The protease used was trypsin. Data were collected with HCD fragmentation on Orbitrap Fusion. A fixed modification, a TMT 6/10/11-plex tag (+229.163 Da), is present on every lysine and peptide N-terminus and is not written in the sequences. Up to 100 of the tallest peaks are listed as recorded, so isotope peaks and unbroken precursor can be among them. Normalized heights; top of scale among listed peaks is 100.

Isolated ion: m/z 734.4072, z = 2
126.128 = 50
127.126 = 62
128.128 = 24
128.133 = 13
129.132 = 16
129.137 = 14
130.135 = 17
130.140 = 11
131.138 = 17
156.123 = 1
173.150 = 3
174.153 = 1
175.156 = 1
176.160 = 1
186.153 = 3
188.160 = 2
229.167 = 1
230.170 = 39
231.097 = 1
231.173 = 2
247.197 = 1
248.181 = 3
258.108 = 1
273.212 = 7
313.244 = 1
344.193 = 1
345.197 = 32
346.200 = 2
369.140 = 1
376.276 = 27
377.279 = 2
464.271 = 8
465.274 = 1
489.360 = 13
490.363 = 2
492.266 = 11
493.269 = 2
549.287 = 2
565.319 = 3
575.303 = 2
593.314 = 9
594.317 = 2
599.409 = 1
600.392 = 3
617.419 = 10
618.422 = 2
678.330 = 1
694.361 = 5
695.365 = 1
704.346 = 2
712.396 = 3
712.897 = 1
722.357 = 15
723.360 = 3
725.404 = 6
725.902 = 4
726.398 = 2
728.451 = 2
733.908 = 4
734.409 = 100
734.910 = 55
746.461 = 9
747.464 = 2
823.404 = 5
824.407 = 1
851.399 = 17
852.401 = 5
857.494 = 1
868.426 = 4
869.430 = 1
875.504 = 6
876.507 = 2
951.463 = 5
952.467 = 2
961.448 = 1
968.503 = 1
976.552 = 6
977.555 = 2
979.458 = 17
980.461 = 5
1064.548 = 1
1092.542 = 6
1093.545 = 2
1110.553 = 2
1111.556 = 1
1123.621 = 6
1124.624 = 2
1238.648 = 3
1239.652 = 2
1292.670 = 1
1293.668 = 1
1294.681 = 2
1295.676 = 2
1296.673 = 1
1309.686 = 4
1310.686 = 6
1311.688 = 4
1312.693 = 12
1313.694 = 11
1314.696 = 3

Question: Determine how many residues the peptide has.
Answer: The peptide is 8 residues long.

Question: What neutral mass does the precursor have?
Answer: 1466.800 Da, which is the difference m/z − 1.00728 multiplied by 2.

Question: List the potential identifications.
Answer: DFTEEQLK [almost certain]

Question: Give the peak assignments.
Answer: 126.128 [reporter] | 127.126 [reporter] | 128.128 [reporter] | 128.133 [reporter] | 129.132 [reporter] | 129.137 [reporter] | 130.135 [reporter] | 130.140 [reporter] | 131.138 [reporter] | 230.170 [cleaved tag] | 231.097 [int TE] | 231.173 [cleaved tag 13C] | 258.108 [int EQ] | 345.197 [b1] | 346.200 [b1 13C] | 376.276 [y1] | 377.279 [y1 13C] | 464.271 [a2] | 465.274 [a2 13C] | 489.360 [y2] | 490.363 [y2 13C] | 492.266 [b2] | 493.269 [b2 13C] | 565.319 [a3] | 575.303 [b3-18] | 593.314 [b3] | 594.317 [b3 13C] | 599.409 [y3-18] | 600.392 [y3-17] | 617.419 [y3] | 618.422 [y3 13C] | 694.361 [a4] | 695.365 [a4 13C] | 704.346 [b4-18] | 722.357 [b4] | 723.360 [b4 13C] | 725.404 [precursor-18^2+] | 725.902 [precursor-18^2+ 13C] | 726.398 [precursor-18^2+ 13C2] | 728.451 [y4-18] | 734.409 [precursor^2+] | 734.910 [precursor^2+ 13C] | 746.461 [y4] | 747.464 [y4 13C] | 823.404 [a5] | 824.407 [a5 13C] | 851.399 [b5] | 852.401 [b5 13C] | 857.494 [y5-18] | 875.504 [y5] | 876.507 [y5 13C] | 951.463 [a6] | 952.467 [a6 13C] | 961.448 [b6-18] | 976.552 [y6] | 977.555 [y6 13C] | 979.458 [b6] | 980.461 [b6 13C] | 1064.548 [a7] | 1092.542 [b7] | 1093.545 [b7 13C] | 1123.621 [y7] | 1124.624 [y7 13C]

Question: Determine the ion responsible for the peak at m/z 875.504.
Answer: m/z 875.504, ion y5, the last 5 residues (EEQLK), charge 1+.

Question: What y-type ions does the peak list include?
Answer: y1, y2, y3, y4, y5, y6 and y7.

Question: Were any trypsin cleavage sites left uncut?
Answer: There are none.

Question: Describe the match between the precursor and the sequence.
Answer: Calculated m/z: 734.4084; error: -1.6 ppm.